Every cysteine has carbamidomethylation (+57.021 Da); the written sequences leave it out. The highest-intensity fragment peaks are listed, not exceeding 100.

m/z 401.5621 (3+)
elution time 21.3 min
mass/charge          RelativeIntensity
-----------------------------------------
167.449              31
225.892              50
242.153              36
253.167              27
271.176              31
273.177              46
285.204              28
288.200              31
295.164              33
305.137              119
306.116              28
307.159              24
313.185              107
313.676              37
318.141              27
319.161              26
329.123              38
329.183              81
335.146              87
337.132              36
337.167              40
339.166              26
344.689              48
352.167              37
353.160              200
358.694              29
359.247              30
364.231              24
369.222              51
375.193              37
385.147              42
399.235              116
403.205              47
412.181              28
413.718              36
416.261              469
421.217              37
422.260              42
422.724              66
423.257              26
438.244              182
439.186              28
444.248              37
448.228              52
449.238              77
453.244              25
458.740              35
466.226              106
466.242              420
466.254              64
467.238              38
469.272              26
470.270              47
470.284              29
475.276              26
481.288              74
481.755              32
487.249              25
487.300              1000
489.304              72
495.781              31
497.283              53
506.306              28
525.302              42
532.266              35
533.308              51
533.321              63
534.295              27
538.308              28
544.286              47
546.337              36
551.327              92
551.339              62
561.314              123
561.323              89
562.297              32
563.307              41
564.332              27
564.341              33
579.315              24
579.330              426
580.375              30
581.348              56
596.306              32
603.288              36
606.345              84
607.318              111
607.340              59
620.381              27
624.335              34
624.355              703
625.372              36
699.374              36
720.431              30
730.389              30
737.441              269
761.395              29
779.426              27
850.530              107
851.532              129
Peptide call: HSQLLHAGAIR
Estimated probability: 0.99
Mods: none; Molecular formula: C52H87N19O14; Theoretical neutral mass: 1201.6680 Da; Mass error: -2.9 ppm; Matched intensity: 63%; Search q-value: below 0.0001; Measured neutral mass: 1201.664 Da; Order taken from the database: S2-Q3, I10-R11
Assignments: 487.300 (y5) | 624.355 (y6) | 416.261 (y4) | 579.330 (b5) | 466.242 (b4) | 737.441 (y7) | 353.160 (b3) | 438.244 (a4) | 561.314 (b5-H2O) | 399.235 (y4-NH3) | 313.185 (internal AGAI) | 850.530 (y8) | 551.327 (a5) | 335.146 (b3-H2O) | 329.183 (internal SQL) | 449.238 (b9-H2O^2) | 481.288 (y9-NH3^2) | 422.724 (b8^2) | 607.340 (y6-NH3) | 448.228 (b4-H2O) | 533.308 (y10^2) | 369.222 (y7^2) | 470.270 (y5-NH3) | 413.718 (b8-H2O^2) | 562.297 (b5-NH3) | 288.200 (y2) | 271.176 (y2-NH3) | 359.247 (y3) | 358.694 (b6^2) | 364.231 (internal LLH)

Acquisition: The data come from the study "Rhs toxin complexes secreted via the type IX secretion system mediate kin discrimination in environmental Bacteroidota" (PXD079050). Sample organism: Chryseobacterium nematophagum. Experimental condition: material: culture supernatant (secreted proteins); time: overnight culture; extract: TCA precipitation. The proteins underwent trypsin digestion. Instrument | timsTOF HT.